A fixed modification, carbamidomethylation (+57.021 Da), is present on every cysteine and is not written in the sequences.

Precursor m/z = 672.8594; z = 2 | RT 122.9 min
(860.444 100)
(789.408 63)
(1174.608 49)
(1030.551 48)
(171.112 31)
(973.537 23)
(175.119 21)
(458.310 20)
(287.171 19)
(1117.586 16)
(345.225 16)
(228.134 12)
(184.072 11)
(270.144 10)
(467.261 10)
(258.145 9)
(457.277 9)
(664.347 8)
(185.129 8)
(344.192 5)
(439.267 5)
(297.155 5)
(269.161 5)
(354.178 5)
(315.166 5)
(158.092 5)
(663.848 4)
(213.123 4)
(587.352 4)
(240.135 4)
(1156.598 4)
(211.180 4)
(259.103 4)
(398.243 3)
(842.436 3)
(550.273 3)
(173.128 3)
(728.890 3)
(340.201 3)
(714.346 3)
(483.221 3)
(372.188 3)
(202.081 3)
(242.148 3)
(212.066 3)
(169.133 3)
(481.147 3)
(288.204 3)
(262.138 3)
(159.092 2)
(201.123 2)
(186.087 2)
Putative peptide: GIGSGLADSELGLR
Match confidence: 50%
Next best: GLGSGLADSELGLR, probability 50%
Precursor neutral mass: 1343.704 Da
Labelled peaks, taking the likeliest candidate: y1-NH3 at 158.092, b2 at 171.112, y1 at 175.119, GSG-H2O internal at 184.072, LA internal at 185.129, GSG internal at 202.081, b3 at 228.134, IGS-H2O internal at 240.135, GLA internal at 242.148, IGS internal at 258.145, a4 at 287.171, y2 at 288.204, b4-H2O at 297.155, b4 at 315.166, a5 at 344.192, y3 at 345.225, b5-H2O at 354.178, b5 at 372.188, y4 at 458.310, b6-H2O at 467.261, y5 at 587.352, precursor-H2O++ at 663.848, precursor-NH3++ at 664.347, y7 at 789.408, y8-H2O at 842.436, y8 at 860.444, y9 at 973.537, y10 at 1030.551, y11 at 1117.586, y12-H2O at 1156.598, y12 at 1174.608

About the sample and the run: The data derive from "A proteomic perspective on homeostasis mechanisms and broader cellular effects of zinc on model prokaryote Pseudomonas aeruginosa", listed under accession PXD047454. Organism(s): Pseudomonas aeruginosa PAO1. Experimental condition: material: cells; medium: M9 minimal medium; time: 16 h (mid-log phase). The proteins had been digested by trypsin. Measured on Q Exactive.